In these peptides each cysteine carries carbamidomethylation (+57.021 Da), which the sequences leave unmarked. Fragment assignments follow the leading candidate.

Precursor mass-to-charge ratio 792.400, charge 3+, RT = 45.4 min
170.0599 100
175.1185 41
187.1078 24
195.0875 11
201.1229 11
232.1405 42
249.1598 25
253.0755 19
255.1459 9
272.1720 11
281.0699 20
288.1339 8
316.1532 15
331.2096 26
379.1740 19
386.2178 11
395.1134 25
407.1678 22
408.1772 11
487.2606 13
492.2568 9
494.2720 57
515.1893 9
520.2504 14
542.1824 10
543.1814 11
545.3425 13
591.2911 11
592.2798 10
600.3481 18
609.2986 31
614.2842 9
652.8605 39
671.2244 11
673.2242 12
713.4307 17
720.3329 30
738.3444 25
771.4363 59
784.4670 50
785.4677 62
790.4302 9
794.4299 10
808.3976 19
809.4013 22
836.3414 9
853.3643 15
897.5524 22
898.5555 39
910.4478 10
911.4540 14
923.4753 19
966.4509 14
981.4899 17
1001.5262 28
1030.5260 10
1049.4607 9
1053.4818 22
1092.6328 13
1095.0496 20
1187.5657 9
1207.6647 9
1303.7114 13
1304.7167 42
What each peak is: 175.1185: y1, 187.1078: b2, 316.1532: b3, 386.2178: y7++, 492.2568: y9-H2O++, 545.3425: y5, 771.4363: y7, 923.4753: y16++, 966.4509: b9-H2O, 1001.5262: y9, 1030.5260: y18++, 1095.0496: y19++
Sequence: SVEVDSRPNYQVTEPEGLISR (0.90)
Mods: none | Calculated mass: 2374.1765 Da | Backbone bonds with an ion: 7 of 20 | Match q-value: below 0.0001 | Observed mass: 2374.178 Da | Order taken from the database: S1-V2, V4-D5, S6-V12, T13-E14, P15-E16, G17-S20

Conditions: Organism of origin: Ovis aries. Experimental condition: strain: hair sheep. The proteins had been digested by trypsin. The experiment used Q Exactive Plus as its mass spectrometer.